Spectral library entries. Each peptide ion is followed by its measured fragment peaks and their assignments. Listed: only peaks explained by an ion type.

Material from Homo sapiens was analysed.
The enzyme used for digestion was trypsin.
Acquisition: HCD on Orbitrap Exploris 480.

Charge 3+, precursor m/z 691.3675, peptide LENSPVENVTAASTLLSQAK
129.1025 95 y1-18
130.0862 48 y1-17
147.1129 74 y1
215.1392 72 a2
243.1342 59 b2
433.2418 88 y4
546.3254 91 y5
659.4176 52 y6
760.4598 49 y7
847.4930 100 y8
918.5319 68 y9
989.5647 66 y10
1090.6111 75 y11
Match confidence: 0.99